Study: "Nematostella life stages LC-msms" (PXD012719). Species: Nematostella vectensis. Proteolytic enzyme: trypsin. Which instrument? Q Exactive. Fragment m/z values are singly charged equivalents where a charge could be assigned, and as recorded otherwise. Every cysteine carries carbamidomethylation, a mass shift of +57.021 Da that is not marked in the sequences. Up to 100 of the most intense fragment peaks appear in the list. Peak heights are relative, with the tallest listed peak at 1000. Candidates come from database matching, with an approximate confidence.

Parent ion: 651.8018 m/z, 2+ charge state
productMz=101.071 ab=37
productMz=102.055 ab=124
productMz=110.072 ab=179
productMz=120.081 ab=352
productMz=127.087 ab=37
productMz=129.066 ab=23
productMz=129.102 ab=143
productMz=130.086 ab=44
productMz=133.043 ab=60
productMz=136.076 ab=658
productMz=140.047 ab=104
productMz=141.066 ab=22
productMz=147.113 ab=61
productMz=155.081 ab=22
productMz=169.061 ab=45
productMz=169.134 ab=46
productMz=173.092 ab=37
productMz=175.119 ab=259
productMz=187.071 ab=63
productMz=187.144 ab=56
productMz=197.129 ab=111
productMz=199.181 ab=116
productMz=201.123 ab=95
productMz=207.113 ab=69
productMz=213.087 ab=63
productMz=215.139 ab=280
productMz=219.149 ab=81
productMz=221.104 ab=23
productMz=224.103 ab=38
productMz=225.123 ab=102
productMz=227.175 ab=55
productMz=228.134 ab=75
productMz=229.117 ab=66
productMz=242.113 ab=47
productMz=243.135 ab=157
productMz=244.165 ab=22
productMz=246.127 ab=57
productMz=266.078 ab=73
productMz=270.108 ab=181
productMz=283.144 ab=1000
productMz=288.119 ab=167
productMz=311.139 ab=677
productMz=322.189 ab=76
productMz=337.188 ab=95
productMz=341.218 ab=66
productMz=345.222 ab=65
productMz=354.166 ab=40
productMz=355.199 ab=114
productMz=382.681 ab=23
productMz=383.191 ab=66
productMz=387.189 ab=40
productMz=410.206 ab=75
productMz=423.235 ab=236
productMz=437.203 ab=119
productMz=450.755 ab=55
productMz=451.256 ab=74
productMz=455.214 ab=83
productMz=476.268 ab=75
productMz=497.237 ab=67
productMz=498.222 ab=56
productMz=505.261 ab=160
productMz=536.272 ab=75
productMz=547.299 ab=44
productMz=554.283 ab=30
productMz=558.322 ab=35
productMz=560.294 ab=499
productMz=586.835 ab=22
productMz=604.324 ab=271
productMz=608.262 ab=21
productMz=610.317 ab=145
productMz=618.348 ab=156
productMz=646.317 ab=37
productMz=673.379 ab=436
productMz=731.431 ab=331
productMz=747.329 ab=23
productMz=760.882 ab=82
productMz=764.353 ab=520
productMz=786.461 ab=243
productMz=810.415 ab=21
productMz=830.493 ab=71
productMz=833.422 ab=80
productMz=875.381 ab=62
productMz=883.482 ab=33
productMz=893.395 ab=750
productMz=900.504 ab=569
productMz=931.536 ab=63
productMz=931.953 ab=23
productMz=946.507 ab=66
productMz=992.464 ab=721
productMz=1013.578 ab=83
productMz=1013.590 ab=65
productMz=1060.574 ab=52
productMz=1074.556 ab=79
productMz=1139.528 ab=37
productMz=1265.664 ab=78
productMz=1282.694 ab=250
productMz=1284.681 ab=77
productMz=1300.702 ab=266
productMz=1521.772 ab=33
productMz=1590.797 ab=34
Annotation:
ion	m/z
y1 +R	175.119
y3 +AV	345.222
y4 +M	476.268
y5 +A	547.299
y6 +G	604.324
y7 +C	764.353
y7 2+	382.681
y8 +E	893.395
y9 +V	992.464
y10 +F	1139.528
b2 +YF	311.139
b3 +V	410.206
y7-NH3	747.329
y8-H2O	875.381
a2	283.144
int GA-CO	101.071
int GA	129.066
int VE-CO	201.123
int VE	229.117
immonium E	102.055
immonium F	120.081
immonium C(cam)	133.043
immonium Y	136.076
First choice: YFVECGAMAVR
Posterior probability: 99%
PTMs: only the fixed ones | Elemental formula: C57H87N15O16S2 | Mass error: -0.5 ppm | Backbone bonds with an ion: 9 of 10 | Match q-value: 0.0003 | Species: Nematostella vectensis | Residues the ladder does not order: A9-V10